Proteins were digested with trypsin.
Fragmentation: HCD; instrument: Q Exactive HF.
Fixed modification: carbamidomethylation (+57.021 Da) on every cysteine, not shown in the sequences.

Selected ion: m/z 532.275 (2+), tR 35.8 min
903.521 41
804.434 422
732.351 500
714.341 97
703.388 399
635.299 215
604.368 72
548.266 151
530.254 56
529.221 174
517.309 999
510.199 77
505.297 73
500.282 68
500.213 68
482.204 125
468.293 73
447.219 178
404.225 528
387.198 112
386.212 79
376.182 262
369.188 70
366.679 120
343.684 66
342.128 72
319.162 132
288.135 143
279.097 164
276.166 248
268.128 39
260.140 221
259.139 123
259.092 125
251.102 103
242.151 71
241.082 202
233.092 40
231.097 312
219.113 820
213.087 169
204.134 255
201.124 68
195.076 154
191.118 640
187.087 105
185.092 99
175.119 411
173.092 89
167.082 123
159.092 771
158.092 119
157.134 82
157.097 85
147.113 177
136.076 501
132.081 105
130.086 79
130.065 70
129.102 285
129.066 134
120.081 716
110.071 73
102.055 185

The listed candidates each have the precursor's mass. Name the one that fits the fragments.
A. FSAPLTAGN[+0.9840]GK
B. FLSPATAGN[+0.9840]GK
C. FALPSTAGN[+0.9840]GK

Answer: C
b and y ions that find a matching peak: 6 for A, 6 for B and 10 for C.

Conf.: 98%
Ions assigned: 120.081 = immonium F; 129.102 = y1-H2O; 130.086 = y1-NH3; 147.113 = y1; 191.118 = a2; 204.134 = y2; 219.113 = b2; 319.162 = y3; 366.679 = y8²⁺; 376.182 = y4; 447.219 = y5; 529.221 = internal PSTAGN[+0.9840]; 530.254 = y6-H2O; 548.266 = y6; 635.299 = y7; 714.341 = y8-H2O; 732.351 = y8